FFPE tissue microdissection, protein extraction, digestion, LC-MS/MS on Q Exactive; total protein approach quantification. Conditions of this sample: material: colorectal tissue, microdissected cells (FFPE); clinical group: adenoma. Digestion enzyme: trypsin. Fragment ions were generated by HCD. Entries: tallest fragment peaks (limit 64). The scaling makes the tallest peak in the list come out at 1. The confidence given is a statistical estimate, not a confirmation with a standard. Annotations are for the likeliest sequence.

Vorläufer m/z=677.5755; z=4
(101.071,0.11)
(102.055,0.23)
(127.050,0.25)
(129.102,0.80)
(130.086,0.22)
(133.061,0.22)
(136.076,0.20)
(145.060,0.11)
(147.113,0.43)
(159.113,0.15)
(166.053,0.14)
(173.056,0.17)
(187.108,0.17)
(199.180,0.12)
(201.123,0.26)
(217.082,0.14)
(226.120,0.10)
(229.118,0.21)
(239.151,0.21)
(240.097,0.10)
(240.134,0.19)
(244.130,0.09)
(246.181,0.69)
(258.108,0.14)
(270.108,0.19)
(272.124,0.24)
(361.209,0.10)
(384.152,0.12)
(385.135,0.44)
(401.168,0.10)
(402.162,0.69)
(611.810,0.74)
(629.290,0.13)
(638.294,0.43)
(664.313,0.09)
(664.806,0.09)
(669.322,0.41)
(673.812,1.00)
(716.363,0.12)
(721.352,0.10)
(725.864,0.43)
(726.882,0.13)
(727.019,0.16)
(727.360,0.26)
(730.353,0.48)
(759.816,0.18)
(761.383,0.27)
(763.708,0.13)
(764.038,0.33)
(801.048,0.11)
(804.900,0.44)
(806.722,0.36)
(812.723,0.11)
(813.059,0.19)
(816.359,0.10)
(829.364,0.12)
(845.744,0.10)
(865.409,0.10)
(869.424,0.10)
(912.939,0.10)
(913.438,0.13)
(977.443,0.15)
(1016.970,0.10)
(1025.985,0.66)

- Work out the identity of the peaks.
  immonium Q at 101.07 | immonium E at 102.06 | y1-18 at 129.10 | y1-17 at 130.09 | a2 at 145.06 | y1 at 147.11 | b2 at 173.06 | a3 at 244.13 | y2 at 246.18 | b3 at 272.12 | y3 at 361.21 | b4 at 401.17 | y11(2+) at 611.81 | b12(2+) at 629.29 | y6 at 664.31 | y12(2+) at 669.32 | y13(2+) at 725.86 | y20(3+) at 727.02 | y20(3+) 13C at 727.36 | y14(2+) at 761.38 | y15(2+) at 804.90 | y22(3+) at 812.72 | y22(3+) 13C at 813.06 | y23(3+) at 845.74 | b8-18 at 865.41 | y16(2+) at 869.42 | y17(2+) at 912.94 | y17(2+) 13C at 913.44 | y19-18(2+) at 1016.97 | y19(2+) at 1025.99

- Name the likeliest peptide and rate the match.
  GDVEQKPESESALDMRTGLTSDDVK 99%

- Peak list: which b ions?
  b2, b3, b4 and b12.